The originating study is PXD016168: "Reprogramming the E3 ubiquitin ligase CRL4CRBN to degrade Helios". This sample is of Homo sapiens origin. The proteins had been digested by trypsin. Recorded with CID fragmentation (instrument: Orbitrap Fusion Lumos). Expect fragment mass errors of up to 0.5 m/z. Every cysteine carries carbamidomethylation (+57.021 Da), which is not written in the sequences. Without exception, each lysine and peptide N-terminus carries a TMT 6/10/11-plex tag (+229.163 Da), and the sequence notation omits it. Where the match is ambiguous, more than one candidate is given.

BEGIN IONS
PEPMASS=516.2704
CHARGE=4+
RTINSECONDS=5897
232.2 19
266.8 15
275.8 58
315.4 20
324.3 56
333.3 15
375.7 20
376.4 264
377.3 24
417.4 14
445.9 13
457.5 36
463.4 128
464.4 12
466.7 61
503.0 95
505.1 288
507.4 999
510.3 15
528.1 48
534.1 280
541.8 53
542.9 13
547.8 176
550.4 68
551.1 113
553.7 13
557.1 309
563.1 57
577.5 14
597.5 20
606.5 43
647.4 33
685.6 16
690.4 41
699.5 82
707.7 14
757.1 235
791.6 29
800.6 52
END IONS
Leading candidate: LHCLHFSSWDSSK (confidence 99%)
Modified residues: only the fixed ones
Calculated monoisotopic mass: 2061.0508 Da
Precursor mass error: +0.8 ppm
Bonds covered: 5 of 12
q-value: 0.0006
Taxon: Homo sapiens
Fragment ions: 275.8 is y3++ | 376.4 is y1 | 463.4 is y2 | 464.4 is y2 13C | 505.1 is b10+++ or y7-NH3++ | 534.1 is b11+++ | 550.4 is y3 | 557.1 is b12-H2O+++ | 606.5 is b8++ | 647.4 is y4-H2O | 690.4 is b9-H2O++ | 699.5 is b9++ | 757.1 is b10++ | 791.6 is b11-H2O++ | 800.6 is b11++